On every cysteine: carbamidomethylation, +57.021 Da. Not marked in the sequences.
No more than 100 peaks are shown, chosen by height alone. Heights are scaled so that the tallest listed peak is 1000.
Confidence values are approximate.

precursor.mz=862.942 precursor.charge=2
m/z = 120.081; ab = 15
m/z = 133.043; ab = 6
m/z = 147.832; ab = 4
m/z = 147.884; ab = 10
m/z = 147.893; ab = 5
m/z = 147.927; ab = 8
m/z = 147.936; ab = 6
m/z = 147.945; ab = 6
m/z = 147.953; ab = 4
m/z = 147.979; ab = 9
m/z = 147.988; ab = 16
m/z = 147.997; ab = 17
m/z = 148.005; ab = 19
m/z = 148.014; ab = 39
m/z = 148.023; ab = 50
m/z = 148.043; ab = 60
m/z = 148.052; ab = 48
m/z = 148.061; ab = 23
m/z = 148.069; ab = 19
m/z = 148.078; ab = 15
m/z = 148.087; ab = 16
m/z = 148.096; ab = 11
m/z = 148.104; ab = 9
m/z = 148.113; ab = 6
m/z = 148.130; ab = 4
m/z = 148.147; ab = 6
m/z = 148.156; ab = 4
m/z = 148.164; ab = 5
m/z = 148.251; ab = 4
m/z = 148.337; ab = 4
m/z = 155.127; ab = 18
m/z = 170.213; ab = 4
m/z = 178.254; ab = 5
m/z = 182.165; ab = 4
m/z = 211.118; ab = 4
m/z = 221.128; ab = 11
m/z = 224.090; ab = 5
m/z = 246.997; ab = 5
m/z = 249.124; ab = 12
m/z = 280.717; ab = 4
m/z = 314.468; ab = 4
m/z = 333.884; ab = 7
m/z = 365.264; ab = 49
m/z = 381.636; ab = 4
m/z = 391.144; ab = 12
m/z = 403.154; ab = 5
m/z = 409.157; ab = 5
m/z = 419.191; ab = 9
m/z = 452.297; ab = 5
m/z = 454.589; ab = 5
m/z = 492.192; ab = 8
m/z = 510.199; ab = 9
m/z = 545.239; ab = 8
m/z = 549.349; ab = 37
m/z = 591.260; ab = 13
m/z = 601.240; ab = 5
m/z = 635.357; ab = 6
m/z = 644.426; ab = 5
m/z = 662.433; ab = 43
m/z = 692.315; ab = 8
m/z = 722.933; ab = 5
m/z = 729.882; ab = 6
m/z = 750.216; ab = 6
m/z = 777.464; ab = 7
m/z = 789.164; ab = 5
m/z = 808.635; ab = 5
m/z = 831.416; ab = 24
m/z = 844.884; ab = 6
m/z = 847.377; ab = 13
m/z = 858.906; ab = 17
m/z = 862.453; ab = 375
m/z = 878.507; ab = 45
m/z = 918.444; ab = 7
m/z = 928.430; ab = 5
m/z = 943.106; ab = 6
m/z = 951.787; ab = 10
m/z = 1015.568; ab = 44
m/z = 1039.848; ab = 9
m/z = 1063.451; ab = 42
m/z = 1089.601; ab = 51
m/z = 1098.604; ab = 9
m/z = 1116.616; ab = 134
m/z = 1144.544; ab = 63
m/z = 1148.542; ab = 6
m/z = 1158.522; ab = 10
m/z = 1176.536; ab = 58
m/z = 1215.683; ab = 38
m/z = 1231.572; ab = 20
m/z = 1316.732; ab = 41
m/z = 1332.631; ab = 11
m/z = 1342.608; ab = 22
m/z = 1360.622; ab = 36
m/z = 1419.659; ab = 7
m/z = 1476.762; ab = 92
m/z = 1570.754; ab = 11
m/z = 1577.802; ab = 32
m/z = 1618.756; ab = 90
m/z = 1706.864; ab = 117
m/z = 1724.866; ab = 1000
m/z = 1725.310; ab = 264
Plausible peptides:
* FTCTVTHTDLPSPLK[Label:13C(6)15N(2)]	0.99
Modifications: a heavy SILAC label on K15
Matched intensity: 26%
Bonds covered: 13 of 14
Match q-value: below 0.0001
Neutral mass: 1723.869 Da
Fragment annotation: 155.13 = y1 | 365.26 = y3 | 452.30 = y4 | 549.35 = y5 | 662.43 = y6 | 777.46 = y7 | 878.51 = y8 | 1015.57 = y9 | 1116.62 = y10 | 1215.68 = y11 | 1316.73 = y12 | 1476.76 = y13 | 1577.80 = y14 | 249.12 = b2 | 409.16 = b3 | 510.20 = b4 | 847.38 = b7 | 1063.45 = b9 | 1176.54 = b10 | 1360.62 = b12 | 1570.75 = b14 | 644.43 = y6-H2O | 1098.60 = y10-H2O | 729.88 = y13-H2O++ | 391.14 = b3-H2O | 492.19 = b4-H2O | 591.26 = b5-H2O | 692.32 = b6-H2O | 1158.52 = b10-H2O | 1342.61 = b12-H2O | 221.13 = a2 | 1148.54 = a10 | 1332.63 = a12 | 120.08 = Imm-F | 133.04 = Imm-C(cam)

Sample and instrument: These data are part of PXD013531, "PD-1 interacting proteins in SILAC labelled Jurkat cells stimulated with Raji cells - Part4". Sample: Homo sapiens. Conditions of this sample: strain: Jurkat T cells with heavy-labelled Raji B cells; material: PD-1-OST affinity-purified complexes from cell lysate; extract: Strep-Tactin affinity purification. Protease: trypsin. These spectra were measured on Orbitrap Fusion Lumos. Where isotope peaks gave a fragment's charge, it was converted to its singly charged m/z.